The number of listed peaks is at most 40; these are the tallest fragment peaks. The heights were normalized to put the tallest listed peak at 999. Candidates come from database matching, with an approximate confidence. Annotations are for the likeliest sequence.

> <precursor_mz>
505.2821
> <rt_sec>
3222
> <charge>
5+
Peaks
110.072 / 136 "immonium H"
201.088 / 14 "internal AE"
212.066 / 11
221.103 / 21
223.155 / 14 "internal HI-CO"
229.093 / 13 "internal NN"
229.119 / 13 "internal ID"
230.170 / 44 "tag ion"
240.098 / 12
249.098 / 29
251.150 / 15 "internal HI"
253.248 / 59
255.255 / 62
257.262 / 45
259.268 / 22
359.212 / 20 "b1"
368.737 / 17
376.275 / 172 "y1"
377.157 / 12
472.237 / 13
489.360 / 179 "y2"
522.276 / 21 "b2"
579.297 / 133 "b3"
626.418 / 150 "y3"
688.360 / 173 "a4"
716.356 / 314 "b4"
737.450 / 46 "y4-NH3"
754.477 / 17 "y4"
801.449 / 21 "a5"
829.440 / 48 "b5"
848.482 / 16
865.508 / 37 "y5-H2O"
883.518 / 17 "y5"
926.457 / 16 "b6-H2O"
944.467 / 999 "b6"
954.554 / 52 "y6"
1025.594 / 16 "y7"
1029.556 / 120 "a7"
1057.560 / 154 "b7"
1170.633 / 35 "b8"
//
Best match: [+229.1629]-EYGHIDILVNNAAEQHLK[+229.1629]
Probability correct: 99%
Close rivals: none
Modified residues: a TMT 6/10/11-plex tag on the N-terminus and a TMT 6/10/11-plex tag on K18; Formula: C107[13C]8H182N28[15N]2O33; Precursor mass error: +1.8 ppm; Bond coverage: 15 of 17; Observed mass: 2521.374 Da

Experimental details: Origin (species): Lathyrus oleraceus subsp. oleraceus. Experimental condition: material: seed protein isolate. Digestion enzyme: trypsin. Instrument of acquisition: Q Exactive.